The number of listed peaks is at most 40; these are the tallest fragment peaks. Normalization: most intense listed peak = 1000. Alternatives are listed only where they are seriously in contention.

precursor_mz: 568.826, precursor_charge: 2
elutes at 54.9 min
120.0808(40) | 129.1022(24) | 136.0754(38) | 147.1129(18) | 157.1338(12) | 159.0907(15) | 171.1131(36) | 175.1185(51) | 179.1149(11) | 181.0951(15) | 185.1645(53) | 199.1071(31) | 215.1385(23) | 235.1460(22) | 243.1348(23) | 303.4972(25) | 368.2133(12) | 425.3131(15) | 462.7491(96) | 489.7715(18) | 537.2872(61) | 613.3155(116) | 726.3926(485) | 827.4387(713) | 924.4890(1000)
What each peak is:
m/z 924.4890: y7+
m/z 827.4387: y6+
m/z 726.3926: y5+
m/z 462.7491: y7++
m/z 185.1645: a2+
m/z 175.1185: y1+
m/z 120.0808: immonium F
m/z 136.0754: immonium Y
m/z 171.1131: internal PT-CO
m/z 199.1071: internal PT
m/z 215.1385: internal TL
m/z 181.0951: internal PT-H2O
Likeliest peptide: VLPTLQFYR, very strong
Mods: none | Elemental formula: C55H85N13O13 | Intensity explained: 87% | Bond coverage: 4 of 8 | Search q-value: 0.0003 | Protein match: Thioredoxin domain-containing protein (CHLRE_14g624201v5, A0A2K3CY77) | Position in protein: 189-197 | Species: Chlamydomonas reinhardtii | Neutral mass: 1135.637 Da

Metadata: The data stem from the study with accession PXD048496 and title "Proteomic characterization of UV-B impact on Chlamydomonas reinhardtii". Organism: Chlamydomonas reinhardtii. Experimental condition: material: cells, membrane-enriched pellet; treatment: UV-B; time: 16 h; medium: High Salt Medium. The digesting enzyme was trypsin. Acquisition instrument: Q Exactive HF.